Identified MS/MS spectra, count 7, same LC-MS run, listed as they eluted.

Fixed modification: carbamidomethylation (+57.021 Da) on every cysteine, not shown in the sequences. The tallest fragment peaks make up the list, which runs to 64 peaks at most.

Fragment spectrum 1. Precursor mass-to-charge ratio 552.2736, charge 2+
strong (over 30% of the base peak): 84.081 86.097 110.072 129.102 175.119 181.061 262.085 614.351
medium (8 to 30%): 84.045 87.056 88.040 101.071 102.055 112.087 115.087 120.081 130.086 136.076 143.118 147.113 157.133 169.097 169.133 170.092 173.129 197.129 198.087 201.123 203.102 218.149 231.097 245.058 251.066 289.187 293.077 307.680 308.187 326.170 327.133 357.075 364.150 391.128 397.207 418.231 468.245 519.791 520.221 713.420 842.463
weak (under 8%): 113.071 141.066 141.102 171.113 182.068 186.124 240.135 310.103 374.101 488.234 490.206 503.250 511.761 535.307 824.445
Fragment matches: 147.113 [y1], 218.149 [y2], 289.187 [y3], 418.231 [y4], 614.351 [y6], 307.680 [y6++], 713.420 [y7], 842.463 [y8], 262.085 [b2], 391.128 [b3], 129.102 [y1-H2O], 130.086 [y1-NH3], 201.123 [y2-NH3], 824.445 [y8-H2O], 198.087 [b2-CH4SO], 245.058 [b2-NH3], 327.133 [b3-CH4SO], 374.101 [b3-NH3], 87.056 [a1], 326.170 [int EVP], 397.207 [int PVEA], 468.245 [int PVEAA], 84.045 [Imm-E-H2O], 84.081 [Imm-K-NH3], 102.055 [Imm-E]
Putative peptide: NM[Oxidation]EVPVEAAK - secure

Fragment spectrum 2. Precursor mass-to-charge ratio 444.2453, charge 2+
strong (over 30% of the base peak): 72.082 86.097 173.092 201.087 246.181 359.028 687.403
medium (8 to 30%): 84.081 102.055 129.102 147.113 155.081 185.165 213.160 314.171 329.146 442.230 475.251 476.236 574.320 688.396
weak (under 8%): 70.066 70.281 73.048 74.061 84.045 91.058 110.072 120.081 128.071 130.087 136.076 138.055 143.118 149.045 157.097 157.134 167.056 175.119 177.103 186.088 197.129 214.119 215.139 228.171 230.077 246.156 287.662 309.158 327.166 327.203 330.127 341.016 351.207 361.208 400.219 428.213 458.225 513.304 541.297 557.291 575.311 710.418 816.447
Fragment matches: 147.113 [y1], 246.181 [y2], 361.208 [y3], 475.251 [y4], 574.320 [y5], 287.662 [y5++], 687.403 [y6], 816.447 [y7], 201.087 [b2], 314.171 [b3], 129.102 [y1-H2O], 130.087 [y1-NH3], 228.171 [y2-H2O], 458.225 [y4-NH3], 557.291 [y5-NH3], 173.092 [a2], 185.165 [int LV-CO], 213.160 [int LV], 214.119 [int VN], 230.077 [int ND], 327.203 [int LVN], 329.146 [int VND], 428.213 [int VNDV], 442.230 [int LVND], 72.082 [Imm-V], 84.045 [Imm-E-H2O], 84.081 [Imm-K-NH3], 86.097 [Imm-L/I], 102.055 [Imm-E]
Putative peptide: AELVNDVK - secure

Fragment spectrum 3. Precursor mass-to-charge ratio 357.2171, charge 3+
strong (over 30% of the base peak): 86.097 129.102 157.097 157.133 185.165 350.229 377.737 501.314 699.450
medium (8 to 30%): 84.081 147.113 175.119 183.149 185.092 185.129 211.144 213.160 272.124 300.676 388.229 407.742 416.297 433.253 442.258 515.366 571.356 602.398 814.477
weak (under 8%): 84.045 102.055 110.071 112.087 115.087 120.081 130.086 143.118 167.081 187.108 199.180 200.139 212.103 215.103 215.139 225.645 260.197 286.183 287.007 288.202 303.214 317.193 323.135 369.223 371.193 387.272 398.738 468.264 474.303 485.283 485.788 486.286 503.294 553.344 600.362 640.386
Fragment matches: 147.113 [y1], 303.214 [y2], 416.297 [y3], 515.366 [y4], 602.398 [y5], 699.450 [y6], 350.229 [y6++], 814.477 [y7], 407.742 [y7++], 485.788 [y9++], 157.097 [b2], 371.193 [b4], 130.086 [y1-NH3], 200.139 [y3-NH3++], 398.738 [y7-H2O++], 129.102 [a2], 167.081 [int PS-H2O], 185.092 [int PS], 185.165 [int VI-CO], 187.108 [int SV], 213.160 [int VI], 215.103 [int VD], 272.124 [int GVD], 553.344 [int PSVIR], 84.081 [Imm-K-NH3], 86.097 [Imm-L/I], 112.087 [Imm-R-NH3]
Putative peptide: VGVDPSVIRK - secure

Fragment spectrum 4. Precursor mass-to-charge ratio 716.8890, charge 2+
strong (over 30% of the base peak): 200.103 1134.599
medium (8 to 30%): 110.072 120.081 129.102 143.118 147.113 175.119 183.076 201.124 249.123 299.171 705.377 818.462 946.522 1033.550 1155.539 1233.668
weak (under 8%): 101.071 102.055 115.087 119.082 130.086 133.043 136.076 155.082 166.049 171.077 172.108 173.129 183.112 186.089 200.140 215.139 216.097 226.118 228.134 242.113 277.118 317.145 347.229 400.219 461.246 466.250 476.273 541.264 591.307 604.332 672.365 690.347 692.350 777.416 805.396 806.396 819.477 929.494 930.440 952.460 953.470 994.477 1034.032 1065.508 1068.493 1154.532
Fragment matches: 147.113 [y1], 347.229 [y3], 476.273 [y4], 604.332 [y5], 705.377 [y6], 818.462 [y7], 946.522 [y8], 1033.550 [y9], 1134.599 [y10], 1233.668 [y11], 200.103 [b2], 299.171 [b3], 400.219 [b4], 129.102 [y1-H2O], 130.086 [y1-NH3], 929.494 [y8-NH3], 672.365 [y12-H2O++], 183.076 [b2-NH3], 172.108 [a2], 173.129 [int VT-CO], 183.112 [int VT-H2O], 200.140 [int QV-CO], 201.124 [int VT], 215.139 [int IT], 216.097 [int SQ], 228.134 [int QV], 317.145 [int TSQ], 101.071 [Imm-Q], 102.055 [Imm-E]
Putative peptide: AQVTSQITQESIK - secure
From protein: Glycoside hydrolase, family 57 (Moth_1810, Q2RHH9)

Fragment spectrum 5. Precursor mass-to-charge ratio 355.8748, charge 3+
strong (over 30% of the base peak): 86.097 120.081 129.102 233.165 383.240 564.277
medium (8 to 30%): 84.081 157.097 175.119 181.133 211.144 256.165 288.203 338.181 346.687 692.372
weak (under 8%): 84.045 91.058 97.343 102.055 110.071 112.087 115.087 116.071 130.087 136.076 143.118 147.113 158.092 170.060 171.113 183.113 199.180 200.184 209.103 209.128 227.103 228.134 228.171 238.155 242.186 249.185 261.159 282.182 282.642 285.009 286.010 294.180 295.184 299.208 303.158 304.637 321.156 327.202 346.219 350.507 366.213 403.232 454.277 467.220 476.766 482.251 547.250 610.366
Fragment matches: 175.119 [y1], 338.181 [y2], 467.220 [y3], 564.277 [y4], 282.642 [y4++], 692.372 [y5], 346.687 [y5++], 403.232 [y6++], 476.766 [y7++], 261.159 [b2], 158.092 [y1-NH3], 321.156 [y2-NH3], 547.250 [y4-NH3], 233.165 [a2], 227.103 [int PE], 242.186 [int IK], 84.045 [Imm-E-H2O], 84.081 [Imm-K-NH3], 86.097 [Imm-L/I], 102.055 [Imm-E], 112.087 [Imm-R-NH3], 120.081 [Imm-F], 136.076 [Imm-Y]
Putative peptide: LFIKPEYR - secure

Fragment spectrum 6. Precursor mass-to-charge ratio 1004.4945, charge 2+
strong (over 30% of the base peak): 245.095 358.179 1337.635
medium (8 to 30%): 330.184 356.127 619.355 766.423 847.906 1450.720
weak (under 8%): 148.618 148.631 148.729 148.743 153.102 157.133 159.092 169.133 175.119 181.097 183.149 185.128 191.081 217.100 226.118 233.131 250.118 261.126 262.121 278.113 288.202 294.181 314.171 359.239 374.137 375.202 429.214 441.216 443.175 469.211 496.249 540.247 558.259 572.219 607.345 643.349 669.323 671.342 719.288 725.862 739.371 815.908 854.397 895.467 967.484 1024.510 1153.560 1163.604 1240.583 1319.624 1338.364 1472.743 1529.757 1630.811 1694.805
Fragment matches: 175.119 [y1], 288.202 [y2], 359.239 [y3], 619.355 [y5], 766.423 [y6], 895.467 [y7], 1024.510 [y8], 1153.560 [y9], 1240.583 [y10], 1337.635 [y11], 669.323 [y11++], 1450.720 [y12], 725.862 [y12++], 1694.805 [y14], 847.906 [y14++], 185.128 [b2], 314.171 [b3], 558.259 [b5], 671.342 [b6], 1319.624 [y11-H2O], 1630.811 [y14-CH4SO], 815.908 [y14-CH4SO++], 540.247 [b5-H2O], 607.345 [b6-CH4SO], 157.133 [a2], 643.349 [a6], 217.100 [int PM[Oxidation]-CO], 233.131 [int M[Oxidation]I-CO], 245.095 [int PM[Oxidation]], 261.126 [int M[Oxidation]I], 356.127 [int EPM[Oxidation]-H2O], 358.179 [int PM[Oxidation]I], 374.137 [int EPM[Oxidation]], 443.175 [int PSEE], 572.219 [int PSEEE], 719.288 [int PSEEEF]
Putative peptide: ALEPM[Oxidation]IPSEEEFPYAIR - secure

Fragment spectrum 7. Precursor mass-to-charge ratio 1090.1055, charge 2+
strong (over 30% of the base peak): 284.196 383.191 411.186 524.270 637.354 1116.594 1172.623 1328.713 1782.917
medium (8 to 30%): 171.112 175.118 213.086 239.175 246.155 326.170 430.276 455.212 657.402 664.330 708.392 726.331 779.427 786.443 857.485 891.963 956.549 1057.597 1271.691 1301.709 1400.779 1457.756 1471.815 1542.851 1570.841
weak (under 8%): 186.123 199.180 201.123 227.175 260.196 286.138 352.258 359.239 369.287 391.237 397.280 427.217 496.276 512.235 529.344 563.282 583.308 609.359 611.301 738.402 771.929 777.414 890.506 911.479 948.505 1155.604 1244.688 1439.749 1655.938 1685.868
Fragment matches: 175.118 [y1], 246.155 [y2], 359.239 [y3], 430.276 [y4], 529.344 [y5], 657.402 [y6], 786.443 [y7], 857.485 [y8], 956.549 [y9], 1057.597 [y10], 1172.623 [y11], 1271.691 [y12], 1328.713 [y13], 1457.756 [y14], 1570.841 [y15], 1685.868 [y16], 1782.917 [y17], 891.963 [y17++], 948.505 [y18++], 171.112 [b2], 284.196 [b3], 397.280 [b4], 609.359 [b6], 1155.604 [y11-NH3], 1439.749 [y14-H2O], 777.414 [y15-NH3++], 369.287 [a4], 199.180 [int LL-CO], 201.123 [int TV], 213.086 [int PD], 227.175 [int LL], 286.138 [int EGV], 326.170 [int LPD], 455.212 [int PDLE], 512.235 [int PDLEG], 611.301 [int PDLEGV]
Putative peptide: GLLLPDLEGVDTVAEQVAIAR - secure

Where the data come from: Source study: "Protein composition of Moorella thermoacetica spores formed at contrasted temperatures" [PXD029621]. Source organism: Moorella thermoacetica ATCC 39073. Spores lysed by bead beating, proteins given a short SDS-PAGE migration and in-gel trypsin digestion; nanoLC C18 75-min gradient on a Q Exactive Plus, data-dependent HCD, label-free spectral counting. Recorded for this sample: strain: ATCC 39073; material: spores; treatment: sporulation at 55 °C; medium: meat liver agar; extract: total spore protein extract. The peptides come from proteins digested with trypsin. Setup: Exactive Plus, HCD.